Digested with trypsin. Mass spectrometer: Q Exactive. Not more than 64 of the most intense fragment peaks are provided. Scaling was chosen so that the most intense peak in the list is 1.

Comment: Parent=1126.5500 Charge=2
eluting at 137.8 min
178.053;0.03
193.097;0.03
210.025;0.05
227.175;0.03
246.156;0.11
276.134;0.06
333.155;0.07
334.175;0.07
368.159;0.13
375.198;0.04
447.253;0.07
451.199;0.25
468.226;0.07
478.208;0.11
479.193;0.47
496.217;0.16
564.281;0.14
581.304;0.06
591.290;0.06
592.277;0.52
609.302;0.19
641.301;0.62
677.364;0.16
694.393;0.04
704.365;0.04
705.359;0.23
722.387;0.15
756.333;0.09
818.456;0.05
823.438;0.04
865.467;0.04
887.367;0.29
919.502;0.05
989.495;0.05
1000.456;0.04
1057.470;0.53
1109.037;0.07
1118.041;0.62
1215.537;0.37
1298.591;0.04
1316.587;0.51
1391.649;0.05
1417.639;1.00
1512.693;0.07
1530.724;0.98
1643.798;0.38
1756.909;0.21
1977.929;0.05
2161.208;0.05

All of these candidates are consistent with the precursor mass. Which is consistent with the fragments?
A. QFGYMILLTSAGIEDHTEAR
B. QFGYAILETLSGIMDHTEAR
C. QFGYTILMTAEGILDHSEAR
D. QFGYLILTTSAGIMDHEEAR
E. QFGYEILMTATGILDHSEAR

Candidate D: QFGYLILTTSAGIMDHEEAR. The b and y ions that match come to 6 for A, 6 for B, 7 for C, 17 for D and 6 for E.

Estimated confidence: near certain, 99%
Labelled peaks: y2 = 246.156 | y3 = 375.198 | y5 = 641.301 | y6 = 756.333 | y7 = 887.367 | y8 = 1000.456 | y9 = 1057.470 | y11 = 1215.537 | y12 = 1316.587 | y13 = 1417.639 | y14 = 1530.724 | y15 = 1643.798 | b2 = 276.134 | b3 = 333.155 | b4 = 496.217 | b5 = 609.302 | b6 = 722.387 | y12-H2O = 1298.591 | y14-H2O = 1512.693 | b4-H2O = 478.208 | b4-NH3 = 479.193 | b5-H2O = 591.290 | b5-NH3 = 592.277 | b6-NH3 = 705.359 | b8-NH3 = 919.502 | a4 = 468.226 | a5 = 581.304 | a6 = 694.393 | precursor-NH3²⁺ = 1118.041 | int. LI = 227.175 | int. GYL = 334.175 | int. FGY = 368.159